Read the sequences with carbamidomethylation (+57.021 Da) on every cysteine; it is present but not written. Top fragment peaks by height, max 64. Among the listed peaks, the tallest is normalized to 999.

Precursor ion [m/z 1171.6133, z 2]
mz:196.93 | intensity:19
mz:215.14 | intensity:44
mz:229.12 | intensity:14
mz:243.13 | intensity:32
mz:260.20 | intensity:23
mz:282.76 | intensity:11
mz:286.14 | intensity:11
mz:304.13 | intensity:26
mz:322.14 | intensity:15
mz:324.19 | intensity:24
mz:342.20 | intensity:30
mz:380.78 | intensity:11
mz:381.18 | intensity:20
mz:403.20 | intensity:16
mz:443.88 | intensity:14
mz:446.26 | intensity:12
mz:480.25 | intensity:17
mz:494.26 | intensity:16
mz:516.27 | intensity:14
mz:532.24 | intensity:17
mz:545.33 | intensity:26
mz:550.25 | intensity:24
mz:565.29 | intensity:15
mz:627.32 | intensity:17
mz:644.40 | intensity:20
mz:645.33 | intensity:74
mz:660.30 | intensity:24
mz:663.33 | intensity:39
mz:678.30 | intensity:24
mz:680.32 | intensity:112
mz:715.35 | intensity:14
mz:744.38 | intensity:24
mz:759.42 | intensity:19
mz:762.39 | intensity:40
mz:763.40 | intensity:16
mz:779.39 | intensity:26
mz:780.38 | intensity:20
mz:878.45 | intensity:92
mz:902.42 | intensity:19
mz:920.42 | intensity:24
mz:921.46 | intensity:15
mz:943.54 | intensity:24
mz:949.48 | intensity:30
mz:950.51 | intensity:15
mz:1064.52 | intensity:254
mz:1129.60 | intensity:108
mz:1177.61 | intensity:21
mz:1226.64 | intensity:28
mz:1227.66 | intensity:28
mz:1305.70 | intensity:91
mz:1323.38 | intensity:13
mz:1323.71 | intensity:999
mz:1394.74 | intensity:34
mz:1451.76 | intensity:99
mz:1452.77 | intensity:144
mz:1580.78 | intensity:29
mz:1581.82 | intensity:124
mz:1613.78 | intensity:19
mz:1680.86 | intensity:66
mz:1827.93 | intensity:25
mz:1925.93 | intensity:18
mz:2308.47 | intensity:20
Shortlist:
1) EIVSSFVEGAPPGELADVVADIK (99%)
Formula: C105H168N24O36 | Precursor error: +2.9 ppm | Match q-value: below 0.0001 | From protein: F-actin-capping protein subunit alpha (SMACR_06334, A0A8S8ZZZ7) | Residues: 6-28 | Measured neutral mass: 2341.212 Da
Fragment matches: 215.14 is a2 | 229.12 is int. VE | 243.13 is b2 | 260.20 is y2 | 286.14 is int. VEG | 304.13 is int. SSF-H2O | 322.14 is int. SSF | 324.19 is b3-H2O | 342.20 is b3 | 381.18 is int. PPGE | 446.26 is y4 | 494.26 is int. PPGEL | 516.27 is b5 | 545.33 is y5 | 644.40 is y6 | 645.33 is b6-H2O | 663.33 is b6 | 744.38 is b7-H2O | 759.42 is y7 | 762.39 is b7 | 943.54 is y9 | 1129.60 is y11 | 1226.64 is y12 | 1305.70 is y13-H2O | 1323.71 is y13 | 1394.74 is y14 | 1451.76 is y15 | 1452.77 is y15 isotope

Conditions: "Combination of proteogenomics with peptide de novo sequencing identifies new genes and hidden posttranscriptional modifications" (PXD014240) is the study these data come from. The specimen is from Sordaria macrospora. Experimental condition: strain: R19027 (wild type); genotype: wild type; genome: PRJNA391581; material: mycelium; time: 7 days; medium: BMM liquid medium; method: trypsin digestion, pH 8. The digesting enzyme was trypsin.